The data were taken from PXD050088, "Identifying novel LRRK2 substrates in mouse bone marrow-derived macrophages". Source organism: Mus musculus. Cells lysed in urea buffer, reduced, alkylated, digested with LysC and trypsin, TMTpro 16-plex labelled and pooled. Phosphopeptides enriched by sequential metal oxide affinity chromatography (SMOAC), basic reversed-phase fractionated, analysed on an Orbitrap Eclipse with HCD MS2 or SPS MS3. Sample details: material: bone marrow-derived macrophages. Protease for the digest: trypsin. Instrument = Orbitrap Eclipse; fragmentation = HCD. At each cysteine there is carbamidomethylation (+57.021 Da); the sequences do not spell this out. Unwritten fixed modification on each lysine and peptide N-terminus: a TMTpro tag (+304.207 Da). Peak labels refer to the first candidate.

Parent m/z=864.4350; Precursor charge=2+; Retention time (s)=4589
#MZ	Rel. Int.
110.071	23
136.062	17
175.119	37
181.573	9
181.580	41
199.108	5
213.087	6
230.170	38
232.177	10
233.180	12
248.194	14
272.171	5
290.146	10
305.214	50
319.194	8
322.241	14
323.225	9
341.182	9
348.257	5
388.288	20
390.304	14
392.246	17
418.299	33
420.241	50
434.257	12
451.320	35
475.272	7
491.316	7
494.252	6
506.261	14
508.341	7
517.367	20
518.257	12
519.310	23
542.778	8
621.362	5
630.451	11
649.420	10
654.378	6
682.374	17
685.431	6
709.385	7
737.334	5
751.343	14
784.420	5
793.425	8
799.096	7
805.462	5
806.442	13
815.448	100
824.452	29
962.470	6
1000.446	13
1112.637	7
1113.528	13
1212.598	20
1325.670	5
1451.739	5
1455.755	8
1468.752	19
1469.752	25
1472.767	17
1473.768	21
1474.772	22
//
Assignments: y1+ +R at 175.119 | y2+ +D at 290.146 | y4+ +VE at 518.257 | b1+ +L at 418.299 | b2+ +V at 517.367 | b3+ +I at 630.451 | y10-H3PO4+ at 1000.446 | y11-H3PO4+ at 1113.528 | y12-H3PO4+ at 1212.598 | b9-H3PO4+ at 1112.637 | a1+ at 390.304 | p-H3PO4++ at 815.448 | tag ion at 305.214
Rank 1: LVINGGNGT(ph)VEDR
ID confidence: very strong
Lower-ranked matches: none
Modifications: phosphorylation on T9
Formula: C63[13C]7H120N19[15N]2O27P
Bonds covered: 6 of 12
Taxon: Mus musculus
Measured neutral mass: 1726.855 Da
Order not fixed by the main ion series: N4-T9, V10-E11